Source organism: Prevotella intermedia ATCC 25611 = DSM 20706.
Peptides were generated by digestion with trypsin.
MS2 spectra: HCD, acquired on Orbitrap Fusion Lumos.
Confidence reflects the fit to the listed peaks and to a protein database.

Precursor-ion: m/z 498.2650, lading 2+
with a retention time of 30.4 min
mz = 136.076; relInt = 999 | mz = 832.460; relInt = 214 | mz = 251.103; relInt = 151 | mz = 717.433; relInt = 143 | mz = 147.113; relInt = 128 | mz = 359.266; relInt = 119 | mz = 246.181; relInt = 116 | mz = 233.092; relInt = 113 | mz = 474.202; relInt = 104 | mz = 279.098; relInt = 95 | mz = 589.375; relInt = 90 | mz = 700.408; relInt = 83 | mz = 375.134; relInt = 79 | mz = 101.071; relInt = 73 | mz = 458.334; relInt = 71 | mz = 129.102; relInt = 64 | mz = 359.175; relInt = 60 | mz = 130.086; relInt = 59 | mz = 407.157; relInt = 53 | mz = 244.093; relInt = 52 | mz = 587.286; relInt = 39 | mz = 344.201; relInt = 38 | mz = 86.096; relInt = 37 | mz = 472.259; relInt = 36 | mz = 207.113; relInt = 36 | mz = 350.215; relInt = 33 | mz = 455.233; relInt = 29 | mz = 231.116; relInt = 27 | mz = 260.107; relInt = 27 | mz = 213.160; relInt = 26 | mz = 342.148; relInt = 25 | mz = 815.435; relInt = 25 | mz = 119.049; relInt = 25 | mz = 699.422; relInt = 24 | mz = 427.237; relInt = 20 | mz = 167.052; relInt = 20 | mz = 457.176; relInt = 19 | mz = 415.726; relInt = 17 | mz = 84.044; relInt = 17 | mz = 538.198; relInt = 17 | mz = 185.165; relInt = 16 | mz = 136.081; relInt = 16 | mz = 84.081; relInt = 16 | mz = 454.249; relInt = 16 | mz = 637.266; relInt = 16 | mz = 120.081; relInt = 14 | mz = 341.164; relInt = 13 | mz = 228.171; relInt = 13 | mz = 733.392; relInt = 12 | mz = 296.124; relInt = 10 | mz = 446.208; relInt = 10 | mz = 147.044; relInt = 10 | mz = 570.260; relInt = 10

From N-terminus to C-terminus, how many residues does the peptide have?
8 residues.

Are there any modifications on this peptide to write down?
Modifications to report: none.

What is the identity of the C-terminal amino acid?
Lysine [K].

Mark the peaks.
imm. Q-17 84.04; imm. K-17 84.08; imm. L/I 86.10; imm. Q 101.07; y1-18 129.10; y1-17 130.09; imm. Y 136.08; y1 147.11; internal VI-28 185.17; internal VI 213.16; y2-18 228.17; internal MV 231.12; internal DQ 244.09; y2 246.18; a2 251.10; internal QM 260.11; b2 279.10; internal MVI 344.20; internal QMV 359.18; y3 359.27; internal DQM 375.13; b3 407.16; y4 458.33; internal QMVI 472.26; internal DQMV 474.20; b4 538.20; y5 589.38; b5 637.27; y6-17 700.41; y6 717.43; y7-17 815.44; y7 832.46

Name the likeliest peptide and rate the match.
YDQMVIVK
Assignment confidence: high

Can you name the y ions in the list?
y1, y2, y3, y4, y5, y6 and y7.

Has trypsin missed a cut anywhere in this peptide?
None.

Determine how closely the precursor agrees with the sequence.
The m/z should be 498.2652 in theory, so the error is -0.3 ppm.